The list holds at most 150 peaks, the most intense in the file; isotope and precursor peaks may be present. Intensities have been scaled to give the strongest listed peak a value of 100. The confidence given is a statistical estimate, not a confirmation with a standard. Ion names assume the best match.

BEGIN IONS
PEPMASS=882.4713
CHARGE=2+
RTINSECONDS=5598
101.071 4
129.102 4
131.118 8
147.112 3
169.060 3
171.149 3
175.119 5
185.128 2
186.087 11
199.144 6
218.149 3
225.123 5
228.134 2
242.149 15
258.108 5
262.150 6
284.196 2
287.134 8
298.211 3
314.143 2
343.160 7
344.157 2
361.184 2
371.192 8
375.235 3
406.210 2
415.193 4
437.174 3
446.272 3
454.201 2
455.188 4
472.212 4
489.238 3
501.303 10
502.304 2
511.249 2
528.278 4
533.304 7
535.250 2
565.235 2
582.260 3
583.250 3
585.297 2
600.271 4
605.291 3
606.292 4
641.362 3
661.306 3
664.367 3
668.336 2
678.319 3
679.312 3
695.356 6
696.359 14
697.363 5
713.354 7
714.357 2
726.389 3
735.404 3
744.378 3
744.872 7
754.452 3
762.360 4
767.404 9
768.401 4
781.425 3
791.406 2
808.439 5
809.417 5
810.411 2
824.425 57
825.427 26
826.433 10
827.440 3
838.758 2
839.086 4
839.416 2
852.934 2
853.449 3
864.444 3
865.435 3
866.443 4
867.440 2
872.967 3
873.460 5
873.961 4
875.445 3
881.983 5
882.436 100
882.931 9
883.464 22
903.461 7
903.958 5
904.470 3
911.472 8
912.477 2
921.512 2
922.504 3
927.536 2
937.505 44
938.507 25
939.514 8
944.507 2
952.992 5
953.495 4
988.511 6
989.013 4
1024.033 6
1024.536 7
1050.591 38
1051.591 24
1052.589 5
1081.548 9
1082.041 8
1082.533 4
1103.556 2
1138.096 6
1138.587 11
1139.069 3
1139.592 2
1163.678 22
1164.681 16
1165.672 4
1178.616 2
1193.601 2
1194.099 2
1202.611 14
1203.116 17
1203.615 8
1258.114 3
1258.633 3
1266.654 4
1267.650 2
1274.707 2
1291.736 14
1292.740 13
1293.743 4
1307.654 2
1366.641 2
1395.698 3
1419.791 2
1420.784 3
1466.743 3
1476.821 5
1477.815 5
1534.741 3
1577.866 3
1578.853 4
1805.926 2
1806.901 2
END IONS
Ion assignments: 175.119 -> y1 +R, 726.389 -> y6, 911.472 -> y8 +GQ, 1138.587 -> y10 +NL, 1266.654 -> y11 +Q, 1395.698 -> y12 +E, 1466.743 -> y13 +A, 199.144 -> b2 +VV, 298.211 -> b3 +V, 824.425 -> y15-NH3++, 171.149 -> a2, 873.460 -> precursor-H2O++, 101.071 -> Imm-Q, 873.961 -> precursor-H2O++ isotope, 912.477 -> y8 isotope, 1139.592 -> y10 isotope, 1267.650 -> y11 isotope
Rank 1: VVVAEQNLGQFAGYLR
How sure: fairly high
Close rivals: none found
Calculated monoisotopic mass: 1762.9366 Da; Stretches of unproven order: N7-L8, G9-Q10, F11-L15
Apparently also in the isolation window: GQTGQQLLLGAYSALSR (2+), giving 186.087 -> b2, 262.150 -> y2, 287.134 -> b3, 344.157 -> b4, 375.235 -> y3, 446.272 -> y4, 472.212 -> b5, 533.304 -> y5, 600.271 -> b6, 713.354 -> b7, 767.404 -> y7, 937.505 -> y9, 1050.591 -> y10, 1163.678 -> y11, 1291.736 -> y12, 1419.791 -> y13, 1476.821 -> y14, 1577.866 -> y15

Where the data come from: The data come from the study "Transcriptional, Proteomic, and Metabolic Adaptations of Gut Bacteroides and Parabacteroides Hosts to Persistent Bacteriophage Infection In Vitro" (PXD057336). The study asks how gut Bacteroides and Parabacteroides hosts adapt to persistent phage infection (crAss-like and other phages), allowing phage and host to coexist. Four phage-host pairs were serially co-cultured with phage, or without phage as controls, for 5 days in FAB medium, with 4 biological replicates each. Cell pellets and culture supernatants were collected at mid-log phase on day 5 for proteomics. The enzyme used for digestion was trypsin. Tandem mass spectra were obtained on Orbitrap Exploris 480 by means of HCD fragmentation.